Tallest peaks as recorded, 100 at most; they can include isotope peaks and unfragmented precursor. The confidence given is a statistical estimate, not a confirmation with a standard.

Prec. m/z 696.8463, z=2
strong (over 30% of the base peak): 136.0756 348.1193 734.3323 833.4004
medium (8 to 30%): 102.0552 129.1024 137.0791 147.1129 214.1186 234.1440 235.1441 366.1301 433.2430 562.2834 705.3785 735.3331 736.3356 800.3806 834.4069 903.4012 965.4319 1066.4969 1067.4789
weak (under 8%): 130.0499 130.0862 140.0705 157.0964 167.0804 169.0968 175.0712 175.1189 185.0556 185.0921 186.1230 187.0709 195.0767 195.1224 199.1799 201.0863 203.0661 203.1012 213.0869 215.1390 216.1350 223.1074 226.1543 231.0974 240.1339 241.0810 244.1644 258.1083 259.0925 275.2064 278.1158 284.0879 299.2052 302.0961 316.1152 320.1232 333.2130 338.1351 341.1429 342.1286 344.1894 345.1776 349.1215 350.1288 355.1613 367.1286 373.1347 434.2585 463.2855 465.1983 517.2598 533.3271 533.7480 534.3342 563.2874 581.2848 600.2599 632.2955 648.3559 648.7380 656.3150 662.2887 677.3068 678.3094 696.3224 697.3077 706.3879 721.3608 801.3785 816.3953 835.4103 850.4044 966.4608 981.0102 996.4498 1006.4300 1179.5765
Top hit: GGVITDEEETSKK [0.99]
Elemental formula: C57H97N15O25 | Monoisotopic mass: 1391.6780 Da | Mass error: +0.0 ppm | Bonds covered: 8 of 12 | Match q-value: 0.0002 | Organism: Homo sapiens | Observed mass: 1391.678 Da
What each peak is: imm E (102.0552) | y1-H2O (129.1024) | y1-NH3 (130.0862) | y1 (147.1129) | a3 (186.1230) | b3 (214.1186) | y2 (275.2064) | y4 (463.2855) | y9 2+ (533.7480) | y10-H2O 2+ (581.2848) | y6 (721.3608) | y7-NH3 (833.4004) | y7-NH3 isotope (834.4069) | y7-NH3 2nd isotope (835.4103) | y7 (850.4044) | y8 (965.4319) | y9 (1066.4969) | y10 (1179.5765)

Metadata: In terms of species, the sample is from Homo sapiens. Sample details: strain: VCaP; material: prostate cancer cell line. The peptides come from proteins digested with trypsin. Which instrument and fragmentation? Q Exactive Plus and HCD.